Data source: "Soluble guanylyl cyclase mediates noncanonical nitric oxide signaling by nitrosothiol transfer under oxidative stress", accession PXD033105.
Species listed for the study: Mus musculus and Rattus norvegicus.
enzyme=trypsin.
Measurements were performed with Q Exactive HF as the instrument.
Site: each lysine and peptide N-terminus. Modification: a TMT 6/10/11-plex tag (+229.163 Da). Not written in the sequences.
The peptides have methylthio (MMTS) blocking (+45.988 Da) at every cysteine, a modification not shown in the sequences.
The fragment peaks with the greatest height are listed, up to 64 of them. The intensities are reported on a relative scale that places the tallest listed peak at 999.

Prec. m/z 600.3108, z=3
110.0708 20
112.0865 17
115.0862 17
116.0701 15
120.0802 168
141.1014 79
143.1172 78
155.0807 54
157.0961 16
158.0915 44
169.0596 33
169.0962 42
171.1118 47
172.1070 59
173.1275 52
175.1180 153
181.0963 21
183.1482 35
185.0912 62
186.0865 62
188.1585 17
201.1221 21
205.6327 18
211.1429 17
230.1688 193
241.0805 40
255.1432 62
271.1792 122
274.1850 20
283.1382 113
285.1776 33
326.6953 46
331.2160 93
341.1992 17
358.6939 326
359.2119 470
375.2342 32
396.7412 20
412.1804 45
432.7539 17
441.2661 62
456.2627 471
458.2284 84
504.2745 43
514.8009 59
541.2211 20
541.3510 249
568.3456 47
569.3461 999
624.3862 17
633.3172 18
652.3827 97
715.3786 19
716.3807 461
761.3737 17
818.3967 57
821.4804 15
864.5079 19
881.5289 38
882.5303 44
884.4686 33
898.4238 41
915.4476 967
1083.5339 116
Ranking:
1. EPIM(+15.99)PAPGQEETVR, firm
Modified residues: oxidation on M4
Error: -1.6 ppm
Explained intensity: 77%
Bonds covered: 12 of 13
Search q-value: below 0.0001
Stretches of unproven order: P5-A6
Explained peaks: b3 = 569.35, y8 = 915.45, b2 = 456.26, b1 = 359.21, b4 = 716.38, a3 = 541.35, intact tag = 230.17, y1 = 175.12, y10 = 1083.53, internal PGQ = 283.14, b4-64 = 652.38, a1 = 331.22, y8^2 = 458.23, internal PA-28 = 141.10, internal GQ = 186.09, y7 = 818.40, internal PG = 155.08, internal TV-28 = 173.13, internal PGQE = 412.18, y1-17 = 158.09, y4 = 504.27, internal PA = 169.10, y8-17 = 898.42, internal PI-28 = 183.15, b6 = 884.47, y3 = 375.23, internal TV = 201.12, internal PGQEE = 541.22, y2 = 274.19, y5 = 633.32, imm. R-17 = 112.09, y6 = 761.37, internal PI = 211.14